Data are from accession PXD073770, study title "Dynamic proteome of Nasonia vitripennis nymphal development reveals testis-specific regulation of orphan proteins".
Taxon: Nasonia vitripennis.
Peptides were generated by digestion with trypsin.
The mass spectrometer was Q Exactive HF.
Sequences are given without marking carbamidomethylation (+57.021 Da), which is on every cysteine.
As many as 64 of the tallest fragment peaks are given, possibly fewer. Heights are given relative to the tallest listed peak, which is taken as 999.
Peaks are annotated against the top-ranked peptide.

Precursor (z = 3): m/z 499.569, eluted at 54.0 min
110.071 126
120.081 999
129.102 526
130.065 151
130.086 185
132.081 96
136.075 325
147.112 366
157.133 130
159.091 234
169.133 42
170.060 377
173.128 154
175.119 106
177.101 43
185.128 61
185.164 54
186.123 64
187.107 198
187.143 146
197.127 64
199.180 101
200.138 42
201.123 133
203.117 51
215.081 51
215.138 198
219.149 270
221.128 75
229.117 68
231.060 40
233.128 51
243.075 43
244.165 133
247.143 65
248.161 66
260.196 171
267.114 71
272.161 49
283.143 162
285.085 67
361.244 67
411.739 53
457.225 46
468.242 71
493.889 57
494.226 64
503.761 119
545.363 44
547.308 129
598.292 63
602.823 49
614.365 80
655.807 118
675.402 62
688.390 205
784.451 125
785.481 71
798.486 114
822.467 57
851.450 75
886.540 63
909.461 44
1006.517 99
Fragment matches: 147.11 -> y1; 248.16 -> y2; 361.24 -> y3; 547.31 -> y5; 675.40 -> y6; 822.47 -> y7; 411.74 -> y7²⁺; 598.29 -> y10²⁺; 655.81 -> y11²⁺; 129.10 -> y1-H2O; 130.09 -> y1-NH3; 493.89 -> parent-NH3³⁺; 120.08 -> imm F; 159.09 -> imm W; 494.23 -> parent-NH3³⁺ iso1
Suggested sequence: WDDEEFKADLTK
Chance of being right: 99%
Molecular formula: C67H97N15O24 | Bond coverage: 8 of 11 | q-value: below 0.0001 | Observed mass: 1495.685 Da | Order not fixed by the main ion series: D3-E5, A8-D9